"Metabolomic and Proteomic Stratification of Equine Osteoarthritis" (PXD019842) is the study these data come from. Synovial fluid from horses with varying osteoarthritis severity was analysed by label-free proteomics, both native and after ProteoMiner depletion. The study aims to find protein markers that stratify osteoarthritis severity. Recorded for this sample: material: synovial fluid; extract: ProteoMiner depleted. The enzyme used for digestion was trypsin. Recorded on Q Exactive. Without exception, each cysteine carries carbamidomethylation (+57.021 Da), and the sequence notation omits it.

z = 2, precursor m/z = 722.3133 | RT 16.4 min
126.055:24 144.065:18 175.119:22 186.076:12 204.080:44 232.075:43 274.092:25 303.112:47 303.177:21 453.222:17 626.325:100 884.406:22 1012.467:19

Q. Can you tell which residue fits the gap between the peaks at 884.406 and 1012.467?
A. The observed gap, 128.061, agrees with the residue mass of glutamine (Q), 128.059.

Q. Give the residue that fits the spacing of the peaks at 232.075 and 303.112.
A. The gap comes to 71.037. The residue that fits is alanine (A), residue mass 71.037.

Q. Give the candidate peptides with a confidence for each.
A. CAAEQEEPPEQR
Est. probability: 0.99

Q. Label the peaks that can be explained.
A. 626.325 (y5+), 303.112 (b3+), 204.080 (a2+), 232.075 (b2+), 175.119 (y1+), 884.406 (y7+), 303.177 (y2+), 1012.467 (y8+)

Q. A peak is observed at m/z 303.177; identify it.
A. m/z 303.177 = y2+; the last 2 residues (QR), charge 1+.

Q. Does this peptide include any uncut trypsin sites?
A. It has none.

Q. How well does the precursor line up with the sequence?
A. Error in ppm: +1.7 (calculated m/z 722.3121).

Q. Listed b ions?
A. b2 and b3.